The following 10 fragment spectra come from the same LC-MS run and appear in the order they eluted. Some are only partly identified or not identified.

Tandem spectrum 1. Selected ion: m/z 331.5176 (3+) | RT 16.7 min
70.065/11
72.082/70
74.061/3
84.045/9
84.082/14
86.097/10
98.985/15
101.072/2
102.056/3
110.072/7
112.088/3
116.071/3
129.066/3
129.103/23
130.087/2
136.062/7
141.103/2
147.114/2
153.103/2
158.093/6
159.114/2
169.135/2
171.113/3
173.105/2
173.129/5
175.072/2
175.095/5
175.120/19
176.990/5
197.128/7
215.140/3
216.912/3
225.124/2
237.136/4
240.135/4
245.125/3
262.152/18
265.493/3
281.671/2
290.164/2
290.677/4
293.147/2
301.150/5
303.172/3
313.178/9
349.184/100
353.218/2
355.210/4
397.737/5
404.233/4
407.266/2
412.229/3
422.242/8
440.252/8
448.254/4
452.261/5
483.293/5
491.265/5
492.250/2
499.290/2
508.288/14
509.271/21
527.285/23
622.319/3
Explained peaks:
- y1+ +R, 175.12
- y2+ +S, 262.15
- y3+ +S, 349.18
- y3++, 175.10
- y4+ +V, 448.25
- y6+ +SS, 622.32
- y1-NH3+, 158.09
- y2-NH3+, 245.13
- b2-H2O+, 225.12
- b3-H2O+, 353.22
- b4-H2O+, 440.25
- b5-H2O+, 527.29
- a1+, 102.06
- a2+, 215.14
- int(SS), 175.07
- Imm-V, 72.08
- Imm-E-H2O, 84.05
- Imm-K-NH3, 84.08
- Imm-L/I, 86.10
- Imm-R-NH3, 112.09
Top candidate: EIKSSVSSR, probability 90%
Precursor error: +1.2 ppm
Matched intensity: 57%
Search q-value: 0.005
Observed mass: 991.531 Da
Order taken from the database: E1-K3

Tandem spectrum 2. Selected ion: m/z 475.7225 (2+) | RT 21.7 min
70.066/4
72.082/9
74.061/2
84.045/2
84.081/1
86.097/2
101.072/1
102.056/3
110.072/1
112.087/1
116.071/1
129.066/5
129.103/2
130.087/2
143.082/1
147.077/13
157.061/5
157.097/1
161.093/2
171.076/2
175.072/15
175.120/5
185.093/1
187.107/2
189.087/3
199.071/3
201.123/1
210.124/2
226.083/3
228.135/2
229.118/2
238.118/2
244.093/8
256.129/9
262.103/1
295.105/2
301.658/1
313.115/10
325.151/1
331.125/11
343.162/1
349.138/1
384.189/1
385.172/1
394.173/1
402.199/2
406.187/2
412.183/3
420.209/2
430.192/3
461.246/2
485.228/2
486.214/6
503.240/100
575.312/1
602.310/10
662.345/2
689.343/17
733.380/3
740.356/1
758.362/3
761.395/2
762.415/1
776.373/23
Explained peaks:
- y1+ +R, 175.12
- y3+ +CQ, 406.19
- y4+ +P, 503.24
- y5+ +V, 602.31
- y5++, 301.66
- y6+ +S, 689.34
- y7+ +S, 776.37
- b2+ +SS, 175.07
- b3+ +S, 262.10
- b4+ +S, 349.14
- y4-H2O+, 485.23
- y4-NH3+, 486.21
- y7-H2O+, 758.36
- b2-H2O+, 157.06
- b3-H2O+, 244.09
- b4-H2O+, 331.13
- b5-H2O+, 430.19
- a2+, 147.08
- int(SV), 187.11
- Imm-P, 70.07
- Imm-V, 72.08
- Imm-Q-NH3, 84.05
- Imm-Q, 101.07
- Imm-R-NH3, 112.09
Top candidate: SSSSVPCQR, probability 95%
Precursor error: +1.8 ppm
Matched intensity: 73%
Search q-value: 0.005
Observed mass: 949.430 Da
Order taken from the database: C7-Q8

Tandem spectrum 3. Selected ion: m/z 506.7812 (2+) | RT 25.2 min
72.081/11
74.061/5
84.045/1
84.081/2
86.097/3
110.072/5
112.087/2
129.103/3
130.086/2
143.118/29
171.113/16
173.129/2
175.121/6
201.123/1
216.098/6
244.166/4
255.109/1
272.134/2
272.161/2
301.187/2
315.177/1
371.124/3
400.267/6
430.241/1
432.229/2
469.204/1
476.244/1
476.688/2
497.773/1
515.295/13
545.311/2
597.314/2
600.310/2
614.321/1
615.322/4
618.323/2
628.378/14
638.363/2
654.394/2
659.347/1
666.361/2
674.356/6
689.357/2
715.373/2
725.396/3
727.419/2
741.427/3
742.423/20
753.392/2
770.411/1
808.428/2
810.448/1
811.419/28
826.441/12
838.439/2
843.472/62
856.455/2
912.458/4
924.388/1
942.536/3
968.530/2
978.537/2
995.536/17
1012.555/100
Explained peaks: nothing assigned
Top candidate: no reliable match
Observed mass: 1011.548 Da
Several fragments fit a peptide of similar m/z: AVTNIDRPK, charge 2, m/z 507.29; its peaks: b2+ 171.11, y2+ 244.17, b3+ 272.16, y3+ 400.27, y4+ 515.30, y5+ 628.38, y6+ 742.42, b7+ 770.41, y7+ 843.47, y8+ 942.54

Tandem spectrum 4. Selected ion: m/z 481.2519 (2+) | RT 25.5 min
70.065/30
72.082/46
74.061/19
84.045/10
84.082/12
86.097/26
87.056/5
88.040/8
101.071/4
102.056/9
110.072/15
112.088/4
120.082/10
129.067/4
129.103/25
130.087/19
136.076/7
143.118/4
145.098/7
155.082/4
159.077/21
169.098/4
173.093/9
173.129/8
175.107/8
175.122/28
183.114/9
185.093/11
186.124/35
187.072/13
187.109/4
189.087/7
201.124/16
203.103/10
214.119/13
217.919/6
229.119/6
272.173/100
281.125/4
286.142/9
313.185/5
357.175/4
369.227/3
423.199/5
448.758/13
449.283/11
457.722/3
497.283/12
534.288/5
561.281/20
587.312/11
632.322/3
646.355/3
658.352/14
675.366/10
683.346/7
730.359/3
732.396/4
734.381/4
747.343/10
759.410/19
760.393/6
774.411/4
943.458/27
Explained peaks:
- y1+ +R, 175.12
- y2+ +P, 272.17
- y5+ +VTD, 587.31
- y6+ +A, 658.35
- y7+ +T, 759.41
- b2+ +TT, 203.10
- b2-H2O+, 185.09
- b3-H2O+, 286.14
- b4-H2O+, 357.18
- a1+, 74.06
- a2+, 175.11
- Imm-P, 70.07
- Imm-V, 72.08
- Imm-D, 88.04
- Imm-R-NH3, 112.09
Top candidate: TTTAVTDPR, probability 75%; or another sequence or form, probability 25%
Observed mass: 960.489 Da

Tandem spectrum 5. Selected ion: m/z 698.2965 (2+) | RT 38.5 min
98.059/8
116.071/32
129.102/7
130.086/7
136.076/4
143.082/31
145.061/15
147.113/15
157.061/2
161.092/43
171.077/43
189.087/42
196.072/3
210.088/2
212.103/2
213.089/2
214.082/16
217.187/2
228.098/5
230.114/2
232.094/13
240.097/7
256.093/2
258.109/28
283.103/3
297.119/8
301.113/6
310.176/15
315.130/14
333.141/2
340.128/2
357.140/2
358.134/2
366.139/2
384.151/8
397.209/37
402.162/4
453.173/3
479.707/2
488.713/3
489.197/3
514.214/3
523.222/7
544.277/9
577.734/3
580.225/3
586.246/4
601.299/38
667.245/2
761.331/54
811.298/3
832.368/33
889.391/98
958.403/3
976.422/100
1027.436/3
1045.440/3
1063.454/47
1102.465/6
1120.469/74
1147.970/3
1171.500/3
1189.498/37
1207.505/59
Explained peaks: nothing assigned
Top candidate: no peptide assigned
Observed mass: 1394.578 Da

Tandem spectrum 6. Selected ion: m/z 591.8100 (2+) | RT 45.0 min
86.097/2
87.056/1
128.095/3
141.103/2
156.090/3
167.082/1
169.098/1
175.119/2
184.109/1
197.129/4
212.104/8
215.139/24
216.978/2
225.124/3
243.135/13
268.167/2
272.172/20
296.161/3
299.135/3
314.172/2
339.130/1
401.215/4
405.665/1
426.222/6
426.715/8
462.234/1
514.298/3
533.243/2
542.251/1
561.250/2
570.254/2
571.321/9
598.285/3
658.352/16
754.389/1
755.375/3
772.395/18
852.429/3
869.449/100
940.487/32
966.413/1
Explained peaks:
- y1+ +R, 175.12
- y2+ +P, 272.17
- y3+ +E, 401.22
- y4+ +L, 514.30
- y5+ +G, 571.32
- y6+ +S, 658.35
- y9+ +QGP, 940.49
- b2+ +EL, 243.14
- y9-NH3++, 462.23
- b2-H2O+, 225.12
- a2+, 215.14
- int(GPSG), 299.14
- Imm-L/I, 86.10
Top candidate: ELQGPSGLEPR, probability 95%
Precursor error: +1.2 ppm
Matched intensity: 42%
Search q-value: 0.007
Observed mass: 1181.605 Da
Order taken from the database: E1-L2, Q3-P5

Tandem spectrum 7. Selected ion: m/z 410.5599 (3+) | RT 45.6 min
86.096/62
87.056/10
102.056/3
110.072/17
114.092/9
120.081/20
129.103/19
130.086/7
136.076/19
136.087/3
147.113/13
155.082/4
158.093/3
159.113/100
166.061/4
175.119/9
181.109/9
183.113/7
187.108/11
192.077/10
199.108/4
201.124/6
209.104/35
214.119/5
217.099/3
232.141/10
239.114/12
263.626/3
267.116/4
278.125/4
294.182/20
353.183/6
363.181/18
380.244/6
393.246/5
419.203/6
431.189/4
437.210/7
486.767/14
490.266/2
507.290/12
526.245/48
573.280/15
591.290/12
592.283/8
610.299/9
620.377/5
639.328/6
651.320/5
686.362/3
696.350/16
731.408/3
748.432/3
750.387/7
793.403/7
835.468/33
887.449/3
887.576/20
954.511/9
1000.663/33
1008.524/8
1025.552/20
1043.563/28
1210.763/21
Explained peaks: nothing assigned
Top candidate: not identified
Observed mass: 1228.658 Da
Several fragments fit a peptide of similar m/z: HTPTPGIYMGR, charge 3, m/z 410.54; its peaks: y1+ 175.12, y2+ 232.14, b2+ 239.11, y3+ 363.18, y4+ 526.25, b6+ 591.29, y5+ 639.33, y6+ 696.35, y7+ 793.40

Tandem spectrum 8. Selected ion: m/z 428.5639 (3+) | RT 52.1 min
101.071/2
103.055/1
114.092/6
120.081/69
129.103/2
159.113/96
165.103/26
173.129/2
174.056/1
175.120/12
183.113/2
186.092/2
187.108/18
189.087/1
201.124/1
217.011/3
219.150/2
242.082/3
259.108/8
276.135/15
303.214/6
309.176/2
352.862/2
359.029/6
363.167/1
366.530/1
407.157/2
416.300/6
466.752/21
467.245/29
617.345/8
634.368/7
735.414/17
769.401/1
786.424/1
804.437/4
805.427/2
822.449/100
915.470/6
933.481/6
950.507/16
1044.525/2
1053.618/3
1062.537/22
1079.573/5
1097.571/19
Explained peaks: nothing assigned
Top candidate: unassigned
Observed mass: 1282.670 Da

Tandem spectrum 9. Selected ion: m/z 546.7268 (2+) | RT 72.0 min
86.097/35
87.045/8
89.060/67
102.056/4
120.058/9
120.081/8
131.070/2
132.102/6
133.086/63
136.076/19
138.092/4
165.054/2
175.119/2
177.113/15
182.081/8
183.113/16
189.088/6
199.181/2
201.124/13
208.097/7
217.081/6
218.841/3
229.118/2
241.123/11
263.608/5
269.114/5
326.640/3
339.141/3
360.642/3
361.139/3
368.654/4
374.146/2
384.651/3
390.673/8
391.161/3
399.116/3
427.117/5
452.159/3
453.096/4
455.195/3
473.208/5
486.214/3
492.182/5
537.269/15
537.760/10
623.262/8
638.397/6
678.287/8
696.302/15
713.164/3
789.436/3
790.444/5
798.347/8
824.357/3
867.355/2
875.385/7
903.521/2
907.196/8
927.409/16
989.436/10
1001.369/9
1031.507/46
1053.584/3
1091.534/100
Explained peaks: nothing assigned
Top candidate: unknown
Observed mass: 1091.439 Da

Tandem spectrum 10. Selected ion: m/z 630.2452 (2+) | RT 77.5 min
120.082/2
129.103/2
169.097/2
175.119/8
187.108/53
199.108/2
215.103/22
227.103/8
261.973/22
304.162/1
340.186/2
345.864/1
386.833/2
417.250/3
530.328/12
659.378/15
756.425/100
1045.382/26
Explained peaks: nothing assigned
Top candidate: not identified
Observed mass: 1258.476 Da

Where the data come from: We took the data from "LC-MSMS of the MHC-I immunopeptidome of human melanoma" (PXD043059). Sample origin: Homo sapiens. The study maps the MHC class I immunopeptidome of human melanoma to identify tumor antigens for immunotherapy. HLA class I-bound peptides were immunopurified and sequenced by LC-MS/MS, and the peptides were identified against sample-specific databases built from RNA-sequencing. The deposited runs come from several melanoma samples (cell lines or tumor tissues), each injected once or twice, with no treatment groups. The sample: extract: MHC class I immunoprecipitated peptides. These peptides were analyzed without prior protease digestion. Acquisition was done on orbitrap.